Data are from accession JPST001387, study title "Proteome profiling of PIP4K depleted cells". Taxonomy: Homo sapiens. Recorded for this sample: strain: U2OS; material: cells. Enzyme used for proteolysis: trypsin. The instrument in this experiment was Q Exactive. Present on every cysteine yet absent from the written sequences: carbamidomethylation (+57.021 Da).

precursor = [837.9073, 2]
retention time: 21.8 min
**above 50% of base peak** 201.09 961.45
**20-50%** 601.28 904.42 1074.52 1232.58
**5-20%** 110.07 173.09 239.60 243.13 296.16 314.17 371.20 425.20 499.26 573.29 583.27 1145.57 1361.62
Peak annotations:
371.20,y3 +HSK
499.26,y4 +Q
904.42,y8
961.45,y9 +G
1074.52,y10 +I
1145.57,y11 +A
573.29,y11++
1232.58,y12 +S
1361.62,y13 +E
201.09,b2 +EA
314.17,b3 +I
601.28,b6 +ESA
296.16,b3-H2O
425.20,b4-H2O
583.27,b6-H2O
173.09,a2
243.13,int IE
110.07,Imm-H
Assignment: EAIESAIGGNAYQHSK
Probability correct: 99%
Competing matches: nothing close
Mods: none | Calculated mass: 1673.8009 Da | Precursor error: -0.5 ppm | From protein: Dynein light chain Tctex-type 1 (DYNLT1, P63172) | Residues: 23-38 | Measured neutral mass: 1673.800 Da | Residues the ladder does not order: E1-A2, G9-Y12, H14-K16